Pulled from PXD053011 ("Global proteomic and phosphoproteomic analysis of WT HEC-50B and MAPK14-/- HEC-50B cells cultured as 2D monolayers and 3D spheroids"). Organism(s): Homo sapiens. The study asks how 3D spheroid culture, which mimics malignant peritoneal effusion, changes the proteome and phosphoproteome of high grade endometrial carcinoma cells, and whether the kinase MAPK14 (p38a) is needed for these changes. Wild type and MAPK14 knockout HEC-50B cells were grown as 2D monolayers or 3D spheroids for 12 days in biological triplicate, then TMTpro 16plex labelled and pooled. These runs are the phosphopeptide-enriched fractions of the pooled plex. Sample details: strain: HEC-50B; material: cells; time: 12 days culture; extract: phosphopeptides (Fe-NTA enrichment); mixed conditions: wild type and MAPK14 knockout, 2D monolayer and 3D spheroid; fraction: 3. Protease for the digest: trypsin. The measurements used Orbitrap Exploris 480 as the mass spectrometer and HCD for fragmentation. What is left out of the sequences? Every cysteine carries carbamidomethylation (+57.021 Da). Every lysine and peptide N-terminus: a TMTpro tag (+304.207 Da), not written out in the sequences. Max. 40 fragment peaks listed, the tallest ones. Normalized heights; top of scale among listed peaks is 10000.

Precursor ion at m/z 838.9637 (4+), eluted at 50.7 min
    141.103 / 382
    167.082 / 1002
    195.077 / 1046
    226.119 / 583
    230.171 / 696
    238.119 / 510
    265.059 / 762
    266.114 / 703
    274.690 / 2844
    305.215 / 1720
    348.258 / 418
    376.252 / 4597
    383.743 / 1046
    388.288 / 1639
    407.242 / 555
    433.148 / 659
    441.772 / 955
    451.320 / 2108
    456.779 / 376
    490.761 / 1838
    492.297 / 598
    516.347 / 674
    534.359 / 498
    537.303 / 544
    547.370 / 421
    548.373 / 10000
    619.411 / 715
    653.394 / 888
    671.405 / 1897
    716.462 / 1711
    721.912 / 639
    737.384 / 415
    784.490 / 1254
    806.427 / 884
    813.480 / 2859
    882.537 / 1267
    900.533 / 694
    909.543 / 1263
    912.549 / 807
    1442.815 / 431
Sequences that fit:
1) APPTLQAETATKPQATSAPS(+79.97)PAPK	0.90
Molecular formula: C127[13C]21H246N31[15N]6O47P
Explained intensity: 73%
Cleavages seen: 10 of 23
Observed mass: 3351.826 Da
Order taken from the database: P2-T4, A7-K12, P13-A18, P19-S20
Fragment annotation:
451.320: y1
548.373: y2
274.690: y2(2+)
619.411: y3
716.462: y4
490.761: y6(2+)
376.252: b1
671.405: b4
784.490: b5
912.549: b6
909.543: b12(2+)
882.537: y6-H3PO4
441.772: y6-H3PO4(2+)
653.394: b4-H2O
900.533: b12-H2O(2+)
348.258: a1
226.119: int. PQ
265.059: int. PS(+79.97)
433.148: int. APS(+79.97)P
516.347: int. TK-H2O
534.359: int. TK
537.303: int. PPTLQ
305.215: cleaved tag